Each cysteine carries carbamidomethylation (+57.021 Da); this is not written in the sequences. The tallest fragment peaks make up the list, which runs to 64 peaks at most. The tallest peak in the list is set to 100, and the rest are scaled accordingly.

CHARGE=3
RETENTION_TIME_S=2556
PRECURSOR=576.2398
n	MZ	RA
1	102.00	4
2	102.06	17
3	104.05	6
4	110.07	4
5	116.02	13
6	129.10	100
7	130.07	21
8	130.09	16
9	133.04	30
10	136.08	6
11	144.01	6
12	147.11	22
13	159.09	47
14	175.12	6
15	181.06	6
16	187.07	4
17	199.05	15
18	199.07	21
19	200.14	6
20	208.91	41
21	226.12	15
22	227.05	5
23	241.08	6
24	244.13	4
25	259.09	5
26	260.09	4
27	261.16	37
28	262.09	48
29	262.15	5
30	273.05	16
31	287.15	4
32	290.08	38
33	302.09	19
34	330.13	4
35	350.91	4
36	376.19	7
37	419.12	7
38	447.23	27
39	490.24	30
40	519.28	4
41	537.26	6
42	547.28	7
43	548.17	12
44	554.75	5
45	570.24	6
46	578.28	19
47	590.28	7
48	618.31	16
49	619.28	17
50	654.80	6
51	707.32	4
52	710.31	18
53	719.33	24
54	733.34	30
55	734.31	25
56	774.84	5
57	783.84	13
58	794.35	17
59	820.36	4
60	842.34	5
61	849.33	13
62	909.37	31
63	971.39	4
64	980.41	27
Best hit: CEEEAKADSEMWNK, probability 0.99
Modifications: only the fixed ones; Molecular formula: C70H107N19O28S2; Monoisotopic mass: 1725.6974 Da; Precursor mass error: +0.1 ppm; Backbone bonds with an ion: 13 of 13; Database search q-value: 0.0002
Ions assigned:
102.06	immonium E
104.05	immonium M
129.10	y1-H2O
130.09	y1-NH3
133.04	a1
147.11	y1
159.09	immonium W
187.07	internal AD
200.14	internal AK
241.08	internal EE-H2O
244.13	y2-NH3
259.09	internal EE
261.16	y2
262.09	a2
290.08	b2
330.13	internal EEA
419.12	b3
447.23	y3
548.17	b4
554.75	y9 2+
570.24	precursor-H2O 3+
578.28	y4
590.28	y10 2+
654.80	y11 2+
707.32	y5
710.31	y12-H2O 2+
719.33	y12 2+
774.84	y13-H2O 2+
783.84	y13 2+
794.35	y6
909.37	y7
980.41	y8

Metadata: Species of origin: Arabidopsis thaliana. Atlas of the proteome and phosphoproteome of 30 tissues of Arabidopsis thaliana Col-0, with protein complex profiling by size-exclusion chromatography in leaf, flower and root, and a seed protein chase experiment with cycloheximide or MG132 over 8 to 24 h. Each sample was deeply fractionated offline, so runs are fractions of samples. The sample: strain: Columbia-0; genotype: wild type. Proteins were proteolysed with trypsin. Peptides were fragmented with HCD and the spectra were recorded on Q Exactive HF.